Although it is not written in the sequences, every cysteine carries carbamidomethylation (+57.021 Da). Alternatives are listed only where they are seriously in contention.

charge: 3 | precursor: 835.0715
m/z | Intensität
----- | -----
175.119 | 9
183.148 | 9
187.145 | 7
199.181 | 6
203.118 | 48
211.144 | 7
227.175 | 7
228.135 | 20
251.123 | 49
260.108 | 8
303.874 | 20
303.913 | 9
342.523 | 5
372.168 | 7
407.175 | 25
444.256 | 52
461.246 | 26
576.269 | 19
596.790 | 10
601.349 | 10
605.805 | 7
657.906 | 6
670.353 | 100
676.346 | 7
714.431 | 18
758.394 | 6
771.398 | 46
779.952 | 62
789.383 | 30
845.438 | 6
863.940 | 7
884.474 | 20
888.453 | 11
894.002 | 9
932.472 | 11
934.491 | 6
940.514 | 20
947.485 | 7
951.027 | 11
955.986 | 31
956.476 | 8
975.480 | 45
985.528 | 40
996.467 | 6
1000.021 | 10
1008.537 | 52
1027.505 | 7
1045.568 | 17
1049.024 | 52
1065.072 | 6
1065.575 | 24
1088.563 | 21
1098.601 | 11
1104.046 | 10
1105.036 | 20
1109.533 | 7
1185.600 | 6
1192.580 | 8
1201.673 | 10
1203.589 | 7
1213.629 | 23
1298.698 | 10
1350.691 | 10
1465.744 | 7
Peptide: FMQWGQFLDHDITLTPEPATR
Confidence in the match: 99%
Modified residues: none
Formula: C114H167N29O33S
Monoisotopic mass: 2502.2002 Da
Precursor mass error: -3.0 ppm
Intensity explained: 43%
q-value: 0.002
Protein: Myeloperoxidase (Mpo, P11247)
Species: Mus musculus
Measured neutral mass: 2502.193 Da
Order not shown by the fragments: F1-Q3, G5-L8, P16-E17, P18-T20
Assigned peaks: y1 at 175.119 | a2 at 251.123 | internal-MQ at 260.108 | internal-QWG at 372.168 | b3 at 407.175 | y4 at 444.256 | y6 at 670.353 | y7 at 771.398 | y8 at 884.474 | y17-NH3++ at 947.485 | y17++ at 955.986 | y9 at 985.528 | y18++ at 1049.024 | y10 at 1098.601 | y19-H2O++ at 1104.046 | y11 at 1213.629 | y12 at 1350.691 | y13 at 1465.744

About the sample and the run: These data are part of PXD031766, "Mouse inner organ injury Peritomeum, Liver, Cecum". The sample under study is from Mus musculus. The study asks how internal organs heal injuries, tracing preexisting extracellular matrix labeled with NHS-biotin (EZ-LINK) on the mesothelial surface of peritoneum, liver and cecum. Twenty-four hours after injury at a site distant from the label, labeled matrix from the original patch and from the wound was pulled down and analysed by proteomics to compare organ-specific matrix composition. The sample: strain: C57BL/6J; genotype: wild type; material: peritoneum; site: distant wound; treatment: surface matrix labeling with NHS-biotin and distant injury; time: 24 hours post injury; extract: streptavidin pulldown of biotin-labeled matrix. Digestion of the proteins employed trypsin. These are HCD spectra acquired on Q Exactive HF.